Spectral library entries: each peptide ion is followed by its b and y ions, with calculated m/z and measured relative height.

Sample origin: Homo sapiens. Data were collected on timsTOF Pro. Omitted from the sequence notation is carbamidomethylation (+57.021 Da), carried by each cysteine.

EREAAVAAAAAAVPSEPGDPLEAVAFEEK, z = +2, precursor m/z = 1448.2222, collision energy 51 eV
405.198; 61 "y3" / 552.266; 64 "y4"
557.268; 45 "b5" / 793.409; 89 "y7"
940.485; 57 "b10" / 1011.522; 54 "b11"
1082.559; 32 "b12" / 1132.589; 18 "y10"
1181.627; 49 "b13" / 1401.690; 100 "y13"

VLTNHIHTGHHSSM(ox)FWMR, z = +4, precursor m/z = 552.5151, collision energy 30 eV
306.159; 42 "y2" / 492.239; 88 "y3"
549.236; 60 "y8^2+" / 555.794; 81 "b10^2+"
565.309; 47 "b5" / 639.307; 44 "y4"
696.800; 40 "y11^2+" / 765.330; 100 "y12^2+"
786.343; 51 "y5" / 815.452; 42 "b7"
821.872; 27 "y13^2+" / 858.407; 53 "b15^2+"
873.375; 52 "y6" / 890.401; 40 "y14^2+"
960.407; 32 "y7" / 1097.466; 56 "y8"

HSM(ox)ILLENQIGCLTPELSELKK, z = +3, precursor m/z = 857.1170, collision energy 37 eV
243.112; 27 "b4^2+" / 275.208; 18 "y2"
356.197; 7 "b6^2+" / 372.134; 51 "b3"
420.718; 61 "b7^2+" / 472.277; 87 "y8^2+"
477.739; 28 "b8^2+" / 485.218; 41 "b4"
517.334; 37 "y4" / 522.800; 45 "y9^2+"
541.769; 100 "b9^2+" / 579.342; 60 "y10^2+"
598.302; 41 "b5" / 598.311; 44 "b10^2+"
604.366; 36 "y5" / 626.821; 51 "b11^2+"
659.358; 43 "y11^2+" / 687.869; 83 "y12^2+"
706.837; 17 "b12^2+" / 711.386; 62 "b6"
717.451; 33 "y6" / 744.411; 47 "y13^2+"
813.903; 35 "b14^2+" / 840.428; 46 "b7"
865.461; 25 "y15^2+" / 926.950; 26 "b16^2+"
929.983; 67 "y16^2+" / 943.546; 39 "y8"
954.471; 31 "b8" / 1044.594; 48 "y9"
1082.530; 33 "b9" / 1091.530; 9 "b19^2+"
1157.678; 39 "y10" / 1173.126; 45 "y20^2+"
1195.614; 27 "b10" / 1252.635; 15 "b11"
1374.730; 25 "y12" / 1626.798; 33 "b14"

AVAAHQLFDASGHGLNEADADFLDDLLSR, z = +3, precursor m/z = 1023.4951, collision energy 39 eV
313.187; 100 "b4" / 450.246; 67 "b5"
547.280; 77 "y9^2+" / 603.346; 55 "y5"
653.320; 53 "b13^2+" / 681.831; 59 "b14^2+"
691.389; 59 "b7" / 831.457; 52 "y7"
952.948; 83 "b19^2+" / 953.484; 30 "b9"
978.525; 14 "y8" / 1024.521; 60 "b10"
1045.980; 60 "b21^2+" / 1058.501; 99 "y20^2+"
1164.589; 69 "y10" / 1279.616; 12 "y11"
1350.654; 12 "y12"

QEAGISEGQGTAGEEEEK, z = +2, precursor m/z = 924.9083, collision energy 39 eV
258.108; 52 "b2" / 329.146; 81 "b3"
386.167; 55 "b4" / 405.198; 26 "y3"
499.251; 100 "b5" / 534.241; 43 "y4"
586.283; 60 "b6" / 663.283; 23 "y5"
715.326; 57 "b7" / 720.305; 64 "y6"
772.347; 23 "b8" / 791.342; 30 "y7"
892.389; 58 "y8" / 900.406; 26 "b9"
949.411; 97 "y9" / 957.427; 35 "b10"
1058.475; 9 "b11" / 1077.469; 24 "y10"
1129.512; 32 "b12" / 1134.491; 40 "y11"
1263.534; 61 "y12" / 1315.576; 28 "b14"
1350.566; 85 "y13" / 1520.671; 23 "y15"

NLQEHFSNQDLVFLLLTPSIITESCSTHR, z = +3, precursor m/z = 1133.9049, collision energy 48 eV
356.193; 45 "b3" / 485.235; 51 "b4"
500.258; 8 "y4" / 545.751; 57 "y9^2+"
607.265; 100 "b10^2+" / 622.294; 40 "b5"
660.288; 38 "y5" / 663.807; 45 "b11^2+"
694.335; 97 "y12^2+" / 713.341; 54 "b12^2+"
744.859; 96 "y13^2+" / 747.320; 27 "y6"
769.363; 45 "b6" / 786.876; 55 "b13^2+"
801.401; 82 "y14^2+" / 843.418; 59 "b14^2+"
857.943; 72 "y15^2+" / 876.363; 22 "y7"
899.960; 41 "b15^2+" / 956.502; 32 "b16^2+"
970.438; 16 "b8" / 977.411; 8 "y8"
988.020; 60 "y17^2+" / 1007.026; 38 "b17^2+"
1090.495; 33 "y9" / 1151.609; 33 "y20^2+"
1203.579; 42 "y10" / 1215.639; 26 "y21^2+"
1326.607; 21 "b11" / 1370.713; 30 "b24^2+"
1387.663; 35 "y12" / 1389.710; 43 "y24^2+"
1458.240; 40 "y25^2+" / 1488.711; 34 "y13"
1522.761; 55 "y26^2+" / 1601.795; 22 "y14"

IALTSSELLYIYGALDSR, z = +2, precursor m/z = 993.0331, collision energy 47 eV
262.151; 90 "y2" / 298.213; 43 "b3"
377.178; 42 "y3" / 399.260; 64 "b4"
490.262; 40 "y4" / 561.299; 65 "y5"
573.324; 48 "b6" / 618.321; 79 "y6"
702.367; 57 "b7" / 781.384; 53 "y7"
815.451; 99 "b8" / 894.468; 55 "y8"
928.535; 65 "b9" / 1057.531; 100 "y9"
1091.598; 39 "b10" / 1170.615; 54 "y10"
1283.699; 40 "y11" / 1412.742; 28 "y12"

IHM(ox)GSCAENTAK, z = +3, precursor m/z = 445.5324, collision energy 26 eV
218.150; 31 "y2" / 228.107; 47 "b4^2+"
251.150; 34 "b2" / 319.198; 40 "y3"
398.186; 28 "b3" / 433.241; 100 "y4"
455.207; 70 "b4" / 469.206; 37 "y9^2+"
542.239; 32 "b5" / 562.283; 44 "y5"
611.253; 81 "y11^2+" / 633.320; 65 "y6"
702.270; 27 "b6" / 773.307; 16 "b7"
793.351; 21 "y7" / 880.383; 32 "y8"
937.404; 27 "y9"

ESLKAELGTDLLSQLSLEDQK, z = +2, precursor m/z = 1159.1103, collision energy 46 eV
458.261; 50 "b4" / 519.241; 58 "y4"
529.298; 12 "b5" / 658.341; 57 "b6"
719.357; 68 "y6" / 771.425; 58 "b7"
832.441; 9 "y7" / 960.500; 34 "y8"
1044.521; 34 "b10" / 1047.532; 46 "y9"
1160.616; 100 "y10" / 1388.727; 9 "y12"

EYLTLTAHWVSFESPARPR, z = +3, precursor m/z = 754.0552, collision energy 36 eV
293.113; 100 "b2" / 298.685; 67 "y5^2+"
342.201; 43 "y6^2+" / 406.197; 56 "b3"
480.257; 39 "y8^2+" / 523.773; 22 "y9^2+"
596.363; 40 "y5" / 620.329; 67 "b5"
666.346; 31 "y11^2+" / 683.395; 33 "y6"
734.876; 67 "y12^2+" / 770.394; 31 "y13^2+"
820.918; 50 "y14^2+" / 877.460; 23 "y15^2+"
927.984; 38 "y16^2+" / 929.473; 12 "b8"
984.526; 40 "y17^2+" / 1043.523; 13 "b18^2+"
1046.538; 27 "y9" / 1145.606; 29 "y10"